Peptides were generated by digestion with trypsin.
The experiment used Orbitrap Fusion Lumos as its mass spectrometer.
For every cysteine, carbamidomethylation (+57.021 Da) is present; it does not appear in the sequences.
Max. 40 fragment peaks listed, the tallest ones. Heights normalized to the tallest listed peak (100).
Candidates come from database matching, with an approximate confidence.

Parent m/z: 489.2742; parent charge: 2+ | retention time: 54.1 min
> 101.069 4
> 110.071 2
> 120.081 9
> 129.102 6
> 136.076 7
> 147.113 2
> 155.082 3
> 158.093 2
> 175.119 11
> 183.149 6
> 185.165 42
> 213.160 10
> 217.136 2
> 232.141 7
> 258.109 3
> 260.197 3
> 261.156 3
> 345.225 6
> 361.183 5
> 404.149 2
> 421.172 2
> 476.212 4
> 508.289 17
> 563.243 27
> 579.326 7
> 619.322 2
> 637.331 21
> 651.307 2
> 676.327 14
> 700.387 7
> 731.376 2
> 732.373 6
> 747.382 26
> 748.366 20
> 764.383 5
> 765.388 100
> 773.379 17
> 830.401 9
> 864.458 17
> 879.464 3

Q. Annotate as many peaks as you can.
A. 175.12 is y1 +R, 579.33 is y4 +YLQ, 765.39 is y6 +GE, 864.46 is y7 +V, 213.16 is b2 +LV, 158.09 is y1-NH3, 747.38 is y6-H2O, 748.37 is y6-NH3, 185.17 is a2, 136.08 is imm. Y

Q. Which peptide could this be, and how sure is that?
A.
  LVGEYLQR - 99%
Likely interfering peptide: FGPLSDADR (2+, m/z 489.24): 361.18 is y3, 476.21 is y4, 563.24 is y5, 676.33 is y6, 773.38 is y7, 830.40 is y8